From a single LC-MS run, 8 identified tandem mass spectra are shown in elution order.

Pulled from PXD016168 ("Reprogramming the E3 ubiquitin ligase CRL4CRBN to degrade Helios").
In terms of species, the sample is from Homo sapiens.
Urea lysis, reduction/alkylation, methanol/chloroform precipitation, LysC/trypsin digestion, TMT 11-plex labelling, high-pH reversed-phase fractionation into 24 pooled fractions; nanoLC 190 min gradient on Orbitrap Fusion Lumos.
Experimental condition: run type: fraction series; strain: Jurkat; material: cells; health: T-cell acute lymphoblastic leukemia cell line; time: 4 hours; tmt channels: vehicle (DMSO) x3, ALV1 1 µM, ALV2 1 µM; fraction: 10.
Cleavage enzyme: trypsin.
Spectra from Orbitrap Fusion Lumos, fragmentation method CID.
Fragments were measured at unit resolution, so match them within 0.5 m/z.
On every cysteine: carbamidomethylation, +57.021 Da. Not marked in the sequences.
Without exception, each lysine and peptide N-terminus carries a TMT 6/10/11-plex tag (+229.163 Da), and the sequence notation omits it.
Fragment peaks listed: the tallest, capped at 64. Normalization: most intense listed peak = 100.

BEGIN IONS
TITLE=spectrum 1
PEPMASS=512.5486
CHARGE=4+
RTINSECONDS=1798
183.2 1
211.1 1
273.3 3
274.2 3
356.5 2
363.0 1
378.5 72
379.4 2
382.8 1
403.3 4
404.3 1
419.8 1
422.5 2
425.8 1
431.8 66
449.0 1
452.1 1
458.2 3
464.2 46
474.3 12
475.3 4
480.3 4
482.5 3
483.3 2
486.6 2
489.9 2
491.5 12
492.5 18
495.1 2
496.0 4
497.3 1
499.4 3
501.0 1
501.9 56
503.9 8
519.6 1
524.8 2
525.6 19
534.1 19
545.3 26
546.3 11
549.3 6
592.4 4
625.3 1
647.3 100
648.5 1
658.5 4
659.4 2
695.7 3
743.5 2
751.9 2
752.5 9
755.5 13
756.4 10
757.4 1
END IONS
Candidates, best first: {"HKPGSTPEPIAAEVR": "99%"}
PTMs: only the fixed ones
Molecular formula: C85[13C]8H153N23[15N]2O26
Matched intensity: 80%
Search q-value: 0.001
Identified fragments: 403.3 is y3 | 474.3 is y4 | 545.3 is y5 | 273.3 is y5²⁺ | 658.5 is y6 | 755.5 is y7 | 378.5 is y7²⁺ | 491.5 is y9²⁺ | 534.1 is b6²⁺ | 647.3 is b8²⁺ | 431.8 is b8³⁺ | 464.2 is b9³⁺ | 501.9 is b10³⁺ | 525.6 is b11³⁺ | 404.3 is y3 M+1 | 475.3 is y4 M+1 | 546.3 is y5 M+1 | 659.4 is y6 M+1

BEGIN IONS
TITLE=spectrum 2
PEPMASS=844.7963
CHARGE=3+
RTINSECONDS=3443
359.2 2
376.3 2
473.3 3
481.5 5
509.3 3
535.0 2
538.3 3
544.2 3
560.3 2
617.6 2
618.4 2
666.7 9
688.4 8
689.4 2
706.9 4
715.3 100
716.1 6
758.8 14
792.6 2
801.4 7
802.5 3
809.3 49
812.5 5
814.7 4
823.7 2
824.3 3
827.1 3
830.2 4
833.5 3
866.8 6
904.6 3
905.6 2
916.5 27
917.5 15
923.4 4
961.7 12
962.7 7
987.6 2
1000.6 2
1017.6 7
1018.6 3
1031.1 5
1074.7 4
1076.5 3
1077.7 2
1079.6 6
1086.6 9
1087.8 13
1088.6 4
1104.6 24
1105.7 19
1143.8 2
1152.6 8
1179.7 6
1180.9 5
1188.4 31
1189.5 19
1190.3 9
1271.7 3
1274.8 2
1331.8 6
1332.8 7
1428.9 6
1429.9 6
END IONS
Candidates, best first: {"ENSQLDTSPPCLGGNKK": "99%"}
PTMs: only the fixed ones
Molecular formula: C99[13C]12H185N26[15N]3O35S
Matched intensity: 68%
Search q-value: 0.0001
Identified fragments: 376.3 is y1 | 904.6 is y4 | 961.7 is y5 | 1074.7 is y6 | 1331.8 is y8 | 666.7 is y8²⁺ | 1428.9 is y9 | 715.3 is y9²⁺ | 758.8 is y10²⁺ | 809.3 is y11²⁺ | 866.8 is y12²⁺ | 1087.8 is y16²⁺ | 359.2 is b1 | 473.3 is b2 | 560.3 is b3 | 688.4 is b4 | 801.4 is b5 | 916.5 is b6 | 1017.6 is b7 | 1104.6 is b8 | 1086.6 is b8-H2O | 689.4 is b4 M+1 | 802.5 is b5 M+1 | 905.6 is y4 M+1 | 917.5 is b6 M+1 | 962.7 is y5 M+1 | 1018.6 is b7 M+1 | 1105.7 is b8 M+1 | 1429.9 is y9 M+1

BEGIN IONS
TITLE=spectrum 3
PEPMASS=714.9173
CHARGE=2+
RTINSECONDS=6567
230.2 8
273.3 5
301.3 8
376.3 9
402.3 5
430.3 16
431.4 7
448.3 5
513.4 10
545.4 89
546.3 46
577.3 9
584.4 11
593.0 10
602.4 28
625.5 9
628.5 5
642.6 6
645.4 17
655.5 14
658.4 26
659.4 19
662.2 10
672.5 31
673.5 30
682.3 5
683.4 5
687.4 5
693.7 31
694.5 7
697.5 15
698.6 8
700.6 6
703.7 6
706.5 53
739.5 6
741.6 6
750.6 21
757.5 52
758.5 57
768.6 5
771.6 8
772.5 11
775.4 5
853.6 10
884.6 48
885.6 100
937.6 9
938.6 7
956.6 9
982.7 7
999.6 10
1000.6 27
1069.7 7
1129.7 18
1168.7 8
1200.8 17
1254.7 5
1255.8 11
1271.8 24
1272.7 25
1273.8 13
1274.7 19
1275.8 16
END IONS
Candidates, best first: {"AEDLVPTLVSR": "99%"}
PTMs: only the fixed ones
Molecular formula: C60[13C]4H110N15[15N]O20
Matched intensity: 31%
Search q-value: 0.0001
Identified fragments: 672.5 is y6 | 771.6 is y7 | 884.6 is y8 | 999.6 is y9 | 301.3 is b1 | 430.3 is b2 | 545.4 is b3 | 658.4 is b4 | 757.5 is b5 | 1254.7 is b10 | 655.5 is y6-NH3 | 982.7 is y9-NH3 | 739.5 is b5-H2O | 937.6 is b7-H2O | 273.3 is a1 | 402.3 is a2 | 938.6 is b7-H2O M+1

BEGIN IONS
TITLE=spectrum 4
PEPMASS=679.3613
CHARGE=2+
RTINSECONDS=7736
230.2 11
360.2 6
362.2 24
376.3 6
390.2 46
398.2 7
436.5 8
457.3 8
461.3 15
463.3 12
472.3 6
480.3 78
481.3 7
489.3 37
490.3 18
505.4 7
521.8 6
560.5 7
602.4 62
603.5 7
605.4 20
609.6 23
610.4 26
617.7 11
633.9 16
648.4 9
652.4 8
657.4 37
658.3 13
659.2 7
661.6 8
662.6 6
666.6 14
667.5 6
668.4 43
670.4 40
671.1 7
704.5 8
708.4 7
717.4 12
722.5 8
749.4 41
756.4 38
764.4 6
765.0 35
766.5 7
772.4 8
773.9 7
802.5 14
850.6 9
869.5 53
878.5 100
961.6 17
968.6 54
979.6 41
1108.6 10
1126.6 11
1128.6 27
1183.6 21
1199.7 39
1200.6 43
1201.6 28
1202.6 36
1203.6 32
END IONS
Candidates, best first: {"CVLFETFGR": "99%"}
PTMs: only the fixed ones
Molecular formula: C59[13C]4H97N14[15N]O16S
Matched intensity: 52%
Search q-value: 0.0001
Identified fragments: 480.3 is y4 | 756.4 is y6 | 869.5 is y7 | 968.6 is y8 | 390.2 is b1 | 489.3 is b2 | 602.4 is b3 | 749.4 is b4 | 878.5 is b5 | 979.6 is b6 | 1126.6 is b7 | 1183.6 is b8 | 463.3 is y4-NH3 | 472.3 is b2-NH3 | 961.6 is b6-H2O | 1108.6 is b7-H2O | 461.3 is a2 | 362.2 is a1 or y3-NH3 | 670.4 is precursor-H2O²⁺ | 481.3 is y4 M+1 | 603.5 is b3 M+1

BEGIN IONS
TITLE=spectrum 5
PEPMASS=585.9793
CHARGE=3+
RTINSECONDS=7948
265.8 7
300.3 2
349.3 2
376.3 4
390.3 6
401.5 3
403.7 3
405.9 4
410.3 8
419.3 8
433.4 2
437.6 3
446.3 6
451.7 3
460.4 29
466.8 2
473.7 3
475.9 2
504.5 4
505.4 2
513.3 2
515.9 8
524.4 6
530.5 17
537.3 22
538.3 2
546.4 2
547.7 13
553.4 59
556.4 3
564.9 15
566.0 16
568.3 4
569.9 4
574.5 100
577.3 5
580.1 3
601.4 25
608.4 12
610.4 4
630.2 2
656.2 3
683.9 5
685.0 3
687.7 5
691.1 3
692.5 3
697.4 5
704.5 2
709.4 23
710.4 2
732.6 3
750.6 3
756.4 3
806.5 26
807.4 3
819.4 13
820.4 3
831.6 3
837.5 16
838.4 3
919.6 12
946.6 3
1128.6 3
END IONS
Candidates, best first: {"TFVDNIQTAFNTR": "99%"}
PTMs: only the fixed ones
Molecular formula: C75[13C]4H123N20[15N]O24
Matched intensity: 60%
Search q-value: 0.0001
Identified fragments: 390.3 is y3 | 537.3 is y4 | 608.4 is y5 | 709.4 is y6 | 837.5 is y7 | 419.3 is y7²⁺ | 475.9 is y8²⁺ | 577.3 is b3 | 692.5 is b4 | 806.5 is b5 | 919.6 is b6 | 574.5 is b8²⁺ | 610.4 is b9²⁺ | 683.9 is b10²⁺ | 819.4 is y7-H2O | 410.3 is y7-H2O²⁺ | 566.0 is b8-H2O²⁺ | 601.4 is b9-H2O²⁺ | 460.4 is b2-H2O or b6²⁺ | 538.3 is y4 M+1 | 710.4 is y6 M+1 | 807.4 is b5 M+1 | 838.4 is y7 M+1

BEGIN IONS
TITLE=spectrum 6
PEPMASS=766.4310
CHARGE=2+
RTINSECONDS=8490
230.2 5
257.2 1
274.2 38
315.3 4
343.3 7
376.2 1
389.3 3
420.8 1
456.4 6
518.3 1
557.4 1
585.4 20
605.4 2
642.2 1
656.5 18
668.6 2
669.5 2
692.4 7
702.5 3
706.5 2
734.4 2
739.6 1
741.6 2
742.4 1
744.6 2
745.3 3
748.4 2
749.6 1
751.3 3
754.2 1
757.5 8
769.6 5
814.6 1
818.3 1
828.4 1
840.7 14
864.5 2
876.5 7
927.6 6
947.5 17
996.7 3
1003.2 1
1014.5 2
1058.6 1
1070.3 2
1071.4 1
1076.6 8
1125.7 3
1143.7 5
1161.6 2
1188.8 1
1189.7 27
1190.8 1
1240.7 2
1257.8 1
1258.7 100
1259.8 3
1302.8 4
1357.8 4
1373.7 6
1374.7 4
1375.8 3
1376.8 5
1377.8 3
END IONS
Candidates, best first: {"ILEALASSEDVR": "99%"}
PTMs: only the fixed ones
Molecular formula: C63[13C]4H115N16[15N]O23
Matched intensity: 81%
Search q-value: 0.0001
Identified fragments: 274.2 is y2 | 389.3 is y3 | 518.3 is y4 | 605.4 is y5 | 692.4 is y6 | 876.5 is y8 | 947.5 is y9 | 1076.6 is y10 | 1189.7 is y11 | 343.3 is b1 | 456.4 is b2 | 585.4 is b3 | 656.5 is b4 | 769.6 is b5 | 840.7 is b6 | 927.6 is b7 | 1014.5 is b8 | 1143.7 is b9 | 1258.7 is b10 | 1357.8 is b11 | 745.3 is y7-H2O | 996.7 is b8-H2O | 1125.7 is b9-H2O | 1240.7 is b10-H2O | 315.3 is a1 | 757.5 is precursor-H2O²⁺ | 1190.8 is y11 M+1 | 1259.8 is b10 M+1

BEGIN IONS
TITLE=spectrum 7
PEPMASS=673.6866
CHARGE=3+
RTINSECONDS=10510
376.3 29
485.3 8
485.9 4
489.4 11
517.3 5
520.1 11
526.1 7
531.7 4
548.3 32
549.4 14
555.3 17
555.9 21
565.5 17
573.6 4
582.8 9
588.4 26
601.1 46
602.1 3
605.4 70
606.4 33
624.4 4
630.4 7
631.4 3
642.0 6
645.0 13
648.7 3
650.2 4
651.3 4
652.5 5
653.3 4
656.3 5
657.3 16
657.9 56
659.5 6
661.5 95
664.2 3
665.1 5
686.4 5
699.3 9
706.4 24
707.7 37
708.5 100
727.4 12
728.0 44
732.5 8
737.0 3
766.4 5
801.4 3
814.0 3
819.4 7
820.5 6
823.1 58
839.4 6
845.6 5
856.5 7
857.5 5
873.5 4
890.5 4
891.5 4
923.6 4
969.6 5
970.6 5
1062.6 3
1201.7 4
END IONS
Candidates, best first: {"IGETPELCALTGPFER": "99%"}
PTMs: only the fixed ones
Molecular formula: C86[13C]4H144N21[15N]O28S
Matched intensity: 36%
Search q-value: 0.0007
Identified fragments: 548.3 is y4 | 605.4 is y5 | 706.4 is y6 | 819.4 is y7 | 890.5 is y8 | 630.4 is b4 | 727.4 is b5 | 856.5 is b6 | 969.6 is b7 | 565.5 is b8²⁺ | 601.1 is b9²⁺ | 657.3 is b10²⁺ | 707.7 is b11²⁺ | 588.4 is y5-NH3 | 549.4 is y4 M+1 | 606.4 is y5 M+1 | 631.4 is b4 M+1

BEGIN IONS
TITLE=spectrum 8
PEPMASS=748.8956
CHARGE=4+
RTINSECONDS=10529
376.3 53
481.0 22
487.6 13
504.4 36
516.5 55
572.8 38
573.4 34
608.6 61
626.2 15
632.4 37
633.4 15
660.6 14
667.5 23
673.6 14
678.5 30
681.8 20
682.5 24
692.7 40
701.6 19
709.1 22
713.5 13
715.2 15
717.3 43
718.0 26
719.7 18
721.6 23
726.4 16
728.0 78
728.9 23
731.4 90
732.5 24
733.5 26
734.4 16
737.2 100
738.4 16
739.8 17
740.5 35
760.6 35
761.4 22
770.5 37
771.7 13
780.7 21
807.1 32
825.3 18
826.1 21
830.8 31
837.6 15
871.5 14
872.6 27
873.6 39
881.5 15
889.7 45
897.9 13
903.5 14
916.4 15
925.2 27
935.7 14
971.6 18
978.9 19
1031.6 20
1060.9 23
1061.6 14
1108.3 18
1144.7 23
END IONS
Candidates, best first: {"IMSTLQGALAQESACNNTLQQQK": "99%"}
PTMs: only the fixed ones
Molecular formula: C119[13C]8H216N34[15N]2O42S2
Matched intensity: 34%
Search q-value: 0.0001
Identified fragments: 376.3 is y1 | 504.4 is y2 | 632.4 is y3 | 760.6 is y4 | 873.6 is y5 | 889.7 is y13²⁺ | 925.2 is y14²⁺ | 1031.6 is b8 | 1144.7 is b9 | 737.2 is b12²⁺ | 780.7 is b13²⁺ | 1060.9 is b18²⁺ | 728.0 is b12-H2O²⁺ | 807.1 is b14-H2O²⁺ | 1108.3 is b19-H2O²⁺ | 633.4 is y3 M+1